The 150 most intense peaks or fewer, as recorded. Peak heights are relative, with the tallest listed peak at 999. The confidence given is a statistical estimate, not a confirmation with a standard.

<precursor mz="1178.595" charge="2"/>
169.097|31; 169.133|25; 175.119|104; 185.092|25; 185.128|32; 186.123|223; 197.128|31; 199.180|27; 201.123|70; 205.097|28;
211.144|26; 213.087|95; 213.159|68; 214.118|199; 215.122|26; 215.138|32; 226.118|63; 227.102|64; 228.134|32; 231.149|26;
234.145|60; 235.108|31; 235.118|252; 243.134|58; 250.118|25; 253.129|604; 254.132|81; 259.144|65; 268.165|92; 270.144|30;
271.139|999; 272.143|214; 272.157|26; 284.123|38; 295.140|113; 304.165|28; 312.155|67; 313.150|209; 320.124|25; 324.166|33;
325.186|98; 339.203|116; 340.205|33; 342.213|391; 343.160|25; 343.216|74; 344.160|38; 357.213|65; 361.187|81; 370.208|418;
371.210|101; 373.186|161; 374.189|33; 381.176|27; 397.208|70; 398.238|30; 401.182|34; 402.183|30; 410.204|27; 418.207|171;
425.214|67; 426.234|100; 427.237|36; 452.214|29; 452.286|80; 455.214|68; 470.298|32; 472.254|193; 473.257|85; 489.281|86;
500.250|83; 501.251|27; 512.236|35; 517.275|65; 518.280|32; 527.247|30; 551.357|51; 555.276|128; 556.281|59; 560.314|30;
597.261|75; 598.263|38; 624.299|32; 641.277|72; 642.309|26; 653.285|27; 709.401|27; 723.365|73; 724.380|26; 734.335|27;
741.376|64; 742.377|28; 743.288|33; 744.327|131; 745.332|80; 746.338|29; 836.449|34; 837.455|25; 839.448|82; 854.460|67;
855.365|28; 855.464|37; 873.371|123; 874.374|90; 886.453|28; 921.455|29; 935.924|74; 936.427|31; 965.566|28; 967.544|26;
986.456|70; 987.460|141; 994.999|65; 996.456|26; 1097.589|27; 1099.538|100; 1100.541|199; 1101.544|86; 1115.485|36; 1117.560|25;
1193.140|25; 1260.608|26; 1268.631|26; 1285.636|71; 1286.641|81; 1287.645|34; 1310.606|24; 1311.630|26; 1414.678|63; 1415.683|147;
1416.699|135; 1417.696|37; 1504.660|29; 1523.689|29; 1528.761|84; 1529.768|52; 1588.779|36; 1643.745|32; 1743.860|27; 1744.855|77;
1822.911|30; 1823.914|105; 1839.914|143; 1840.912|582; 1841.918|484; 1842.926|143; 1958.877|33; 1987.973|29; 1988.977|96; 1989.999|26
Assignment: GVNVFPSQIESVLLEFGDTAPH
Confidence in the match: 99%
Other candidates: none
Explained intensity: 45% | Bonds covered: 14 of 21 | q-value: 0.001 | Protein's organism: Acetivibrio thermocellus | Precursor neutral mass: 2355.175 Da
Fragment assignments: 271.139 is b3 | 253.129 is y2 | 370.208 is b4 | 342.213 is a4 | 235.118 is y2-H2O | 272.143 is b3 M+1 | 313.150 is PSQ internal | 1100.541 is y20^2 | 1839.914 is y17 | 744.327 is y7 | 555.276 is PSQIE internal | 873.371 is y8 | 295.140 is PSQ-H2O internal | 371.210 is b4 M+1 | 1099.538 is y10 | 426.234 is PSQI internal | 874.374 is y8 M+1 | 489.281 is a5 | 500.250 is b5-NH3 | 361.187 is NVF internal | 254.132 is y2 M+1 | 1286.641 is y12 M+1 | 745.332 is y7 M+1 | 597.261 is y6 | 343.216 is a4 M+1 | 1285.636 is y12 | 986.456 is y9 | 425.214 is y4 | 517.275 is b5 | 1414.678 is y13 | 556.281 is PSQIE internal M+1 | 598.263 is y6 M+1 | 427.237 is PSQI internal M+1 | 1287.645 is y12 M+2 | 324.166 is y3 | 518.280 is b5 M+1 | 270.144 is TAP internal | 746.338 is y7 M+2 | 855.365 is y8-H2O | 501.251 is b5-NH3 M+1 | 642.309 is PSQIES internal | 320.124 is FGD internal

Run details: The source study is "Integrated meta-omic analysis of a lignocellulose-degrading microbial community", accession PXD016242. The sample: organism: SEM1b microbial consortium (Ruminiclostridium thermocellum, Coprothermobacter proteolyticus, Methanothermobacter thermautotrophicus and others); material: cells from culture; medium: spruce cellulose medium; time: 18 h. The proteins had been digested by trypsin. Precursors were fragmented using HCD; instrument: Q Exactive.